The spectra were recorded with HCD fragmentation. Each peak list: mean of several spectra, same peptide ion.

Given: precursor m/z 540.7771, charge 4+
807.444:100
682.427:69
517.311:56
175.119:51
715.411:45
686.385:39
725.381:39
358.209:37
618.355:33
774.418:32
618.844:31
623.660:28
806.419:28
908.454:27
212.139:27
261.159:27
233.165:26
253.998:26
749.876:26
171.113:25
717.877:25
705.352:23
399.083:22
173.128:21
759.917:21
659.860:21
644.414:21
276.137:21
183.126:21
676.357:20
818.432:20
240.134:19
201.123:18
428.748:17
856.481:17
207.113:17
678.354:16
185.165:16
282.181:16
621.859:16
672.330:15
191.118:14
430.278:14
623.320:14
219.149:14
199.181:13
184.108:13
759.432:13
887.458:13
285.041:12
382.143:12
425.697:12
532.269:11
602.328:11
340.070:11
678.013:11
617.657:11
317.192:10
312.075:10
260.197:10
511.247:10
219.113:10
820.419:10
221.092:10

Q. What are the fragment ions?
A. 175.119 is y1, 317.192 is y3, 430.278 is y4, 644.414 is y6, 759.432 is y7, 856.481 is y8, 428.748 is y8 2+, 618.844 is y11 2+, 676.357 is y12 2+, 749.876 is y13 2+, 806.419 is y14 2+, 623.660 is y17 3+, 678.013 is y18 3+, 717.877 is y13-CH4SO 2+, 774.418 is y14-CH4SO 2+, 678.354 is y18 3+ M+1

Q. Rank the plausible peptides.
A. GAYGTVIM(+15.99)DSRHPDTLLAAR, probability 0.99

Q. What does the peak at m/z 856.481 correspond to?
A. mz=856.481; ion=y8; description=the last 8 residues (PDTLLAAR), charge 1+

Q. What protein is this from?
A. Glutamine--fructose-6-phosphate aminotransferase [isomerizing] (glmS, P17169), residues 155 to 174.

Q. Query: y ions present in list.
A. y1, y3, y4, y6, y7, y8, y11, y12, y13, y14, y17 and y18.